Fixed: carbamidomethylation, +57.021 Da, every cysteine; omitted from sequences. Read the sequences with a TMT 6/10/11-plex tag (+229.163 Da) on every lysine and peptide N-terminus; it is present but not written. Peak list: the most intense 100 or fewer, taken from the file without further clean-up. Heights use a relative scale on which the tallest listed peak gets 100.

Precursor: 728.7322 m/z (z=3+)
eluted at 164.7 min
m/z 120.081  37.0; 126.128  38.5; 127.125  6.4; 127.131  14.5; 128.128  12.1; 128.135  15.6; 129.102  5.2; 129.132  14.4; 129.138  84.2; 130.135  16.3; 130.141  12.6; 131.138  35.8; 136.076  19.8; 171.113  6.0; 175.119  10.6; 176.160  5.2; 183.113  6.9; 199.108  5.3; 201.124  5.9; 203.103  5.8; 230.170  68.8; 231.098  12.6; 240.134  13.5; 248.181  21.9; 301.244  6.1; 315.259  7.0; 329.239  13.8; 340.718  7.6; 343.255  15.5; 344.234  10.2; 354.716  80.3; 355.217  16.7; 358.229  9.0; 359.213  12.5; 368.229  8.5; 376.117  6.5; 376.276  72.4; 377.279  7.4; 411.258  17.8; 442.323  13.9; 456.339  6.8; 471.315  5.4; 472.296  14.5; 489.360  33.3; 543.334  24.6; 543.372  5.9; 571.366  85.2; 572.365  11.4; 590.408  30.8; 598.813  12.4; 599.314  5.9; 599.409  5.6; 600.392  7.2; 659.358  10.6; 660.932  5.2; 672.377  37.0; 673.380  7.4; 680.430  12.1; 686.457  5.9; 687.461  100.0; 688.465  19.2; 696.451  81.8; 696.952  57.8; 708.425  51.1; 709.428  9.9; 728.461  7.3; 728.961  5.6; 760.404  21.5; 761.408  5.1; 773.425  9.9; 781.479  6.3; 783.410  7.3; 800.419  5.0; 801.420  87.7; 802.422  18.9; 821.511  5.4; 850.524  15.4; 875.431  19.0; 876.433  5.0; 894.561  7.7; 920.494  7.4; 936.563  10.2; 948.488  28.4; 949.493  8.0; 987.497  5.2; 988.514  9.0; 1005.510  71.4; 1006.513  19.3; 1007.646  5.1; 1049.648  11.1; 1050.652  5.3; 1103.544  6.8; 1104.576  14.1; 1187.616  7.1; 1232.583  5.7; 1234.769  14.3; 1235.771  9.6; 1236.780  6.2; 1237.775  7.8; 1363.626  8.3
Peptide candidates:
- ELAEEFGVTEYPTLK | 99%
Calculated monoisotopic mass: 2183.1767 Da; Mass error: -0.9 ppm; Bond coverage: 13 of 14; Precursor neutral mass: 2183.175 Da; Residues whose order the peaks leave open: T9-E10
Peak assignments: 120.081 is F immonium | 126.128 is tag reporter | 127.125 is tag reporter | 127.131 is tag reporter | 128.128 is tag reporter | 128.135 is tag reporter | 129.132 is tag reporter | 129.138 is tag reporter | 130.135 is tag reporter | 130.141 is tag reporter | 131.138 is tag reporter | 136.076 is Y immonium | 171.113 is PT-CO internal | 183.113 is VT-H2O internal | 199.108 is PT internal | 201.124 is VT internal | 203.103 is TE-CO internal | 230.170 is cleaved tag | 231.098 is TE internal | 344.234 is y4++ | 359.213 is b1 | 376.276 is y1 | 377.279 is y1 13C | 472.296 is b2 | 489.360 is y2 | 543.334 is b3 | 590.408 is y3 | 672.377 is b4 | 673.380 is b4 13C | 687.461 is y4 | 688.465 is y4 13C | 773.425 is a5 | 783.410 is b5-H2O | 801.420 is b5 | 802.422 is b5 13C | 850.524 is y5 | 920.494 is a6 | 948.488 is b6 | 949.493 is b6 13C | 987.497 is b7-H2O | 1005.510 is b7 | 1006.513 is b7 13C | 1104.576 is b8 | 1187.616 is b9-H2O

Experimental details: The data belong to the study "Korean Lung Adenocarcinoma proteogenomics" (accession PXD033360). Origin (species): Homo sapiens. Conditions of this sample: material: lung tissue; clinical group: never-smoker lung adenocarcinoma without EGFR or ALK alteration; extract: tryptic peptides, high-pH reversed-phase fraction, global proteome; fraction: 7. Enzyme: trypsin. Acquisition: HCD on Q Exactive.